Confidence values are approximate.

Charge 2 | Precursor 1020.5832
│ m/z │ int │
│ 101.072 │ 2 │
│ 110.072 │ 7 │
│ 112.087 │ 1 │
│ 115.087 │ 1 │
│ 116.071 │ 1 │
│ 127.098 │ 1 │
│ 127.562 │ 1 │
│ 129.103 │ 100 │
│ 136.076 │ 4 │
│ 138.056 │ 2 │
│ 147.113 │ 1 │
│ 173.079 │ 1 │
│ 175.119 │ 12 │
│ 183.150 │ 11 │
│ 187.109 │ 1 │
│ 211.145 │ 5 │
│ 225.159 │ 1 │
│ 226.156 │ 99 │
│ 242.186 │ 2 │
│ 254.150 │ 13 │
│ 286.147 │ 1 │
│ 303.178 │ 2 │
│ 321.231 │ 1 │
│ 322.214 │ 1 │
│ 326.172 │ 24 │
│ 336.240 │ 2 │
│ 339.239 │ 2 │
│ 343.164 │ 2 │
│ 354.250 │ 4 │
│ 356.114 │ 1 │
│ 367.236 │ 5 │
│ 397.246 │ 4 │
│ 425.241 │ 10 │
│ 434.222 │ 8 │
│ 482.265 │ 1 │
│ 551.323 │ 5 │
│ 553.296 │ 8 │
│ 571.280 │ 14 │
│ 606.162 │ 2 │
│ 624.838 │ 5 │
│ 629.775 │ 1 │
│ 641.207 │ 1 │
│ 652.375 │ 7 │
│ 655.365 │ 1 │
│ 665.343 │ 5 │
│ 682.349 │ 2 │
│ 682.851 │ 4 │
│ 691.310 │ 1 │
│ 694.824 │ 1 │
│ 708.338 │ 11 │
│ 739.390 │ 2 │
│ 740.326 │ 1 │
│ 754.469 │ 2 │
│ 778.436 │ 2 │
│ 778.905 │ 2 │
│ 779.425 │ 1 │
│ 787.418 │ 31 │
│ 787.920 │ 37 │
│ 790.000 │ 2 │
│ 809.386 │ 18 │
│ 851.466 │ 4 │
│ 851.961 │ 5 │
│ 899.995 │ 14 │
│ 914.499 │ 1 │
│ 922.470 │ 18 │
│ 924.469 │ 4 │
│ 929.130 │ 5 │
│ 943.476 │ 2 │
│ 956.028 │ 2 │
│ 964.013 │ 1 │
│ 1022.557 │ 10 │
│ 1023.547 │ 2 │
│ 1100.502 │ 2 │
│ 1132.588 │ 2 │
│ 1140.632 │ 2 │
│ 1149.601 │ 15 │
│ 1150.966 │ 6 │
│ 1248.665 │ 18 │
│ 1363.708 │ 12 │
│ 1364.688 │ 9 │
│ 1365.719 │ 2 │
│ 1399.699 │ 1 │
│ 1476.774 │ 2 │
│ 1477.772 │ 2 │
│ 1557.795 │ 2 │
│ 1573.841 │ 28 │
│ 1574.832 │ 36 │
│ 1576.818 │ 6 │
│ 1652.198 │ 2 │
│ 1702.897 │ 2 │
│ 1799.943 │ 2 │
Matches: {"LKPKPIDVQVITHHMQR": "firm, 99%"}
Elemental formula: C91H154N28O23S
Mass error: +2.7 ppm
Explained intensity: 51%
Protein match: Actin-related protein 3 (ACTR3, P61158)
Organism: Homo sapiens
Measured neutral mass: 2039.152 Da
Identified fragments:
787.920 → y13(2+) 13C
1574.832 → y13 13C
787.418 → y13(2+)
1573.841 → y13
326.172 → internal PID
1248.665 → y10
922.470 → y7
809.386 → y6
1149.601 → y9
571.280 → y4
899.995 → y15(2+)
1363.708 → y11
175.119 → y1
708.338 → y5
425.241 → internal PIDV
434.222 → y3
553.296 → internal PIDVQ
110.072 → H immonium
851.961 → y14(2+) 13C
551.323 → internal PKPID
624.838 → y10(2+)
354.250 → internal KPK
851.466 → y14(2+)
339.239 → b3
303.178 → y2
1477.772 → y12 13C
343.164 → internal DVQ
242.186 → b2
1476.774 → y12
778.905 → y13-NH3(2+)
101.072 → Q immonium
682.349 → y11(2+)
112.087 → R-NH3 immonium
322.214 → b3-NH3
321.231 → b3-H2O
691.310 → y5-NH3
286.147 → y2-NH3
225.159 → b2-NH3

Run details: The sample was obtained from Homo sapiens. Recorded for this sample: material: peripheral blood mononuclear cells; treatment: inflammatory stimulation plus dexamethasone; extract: nuclear proteins; method: Q Exactive LC-MS/MS. Enzyme: trypsin. Fragmentation | HCD.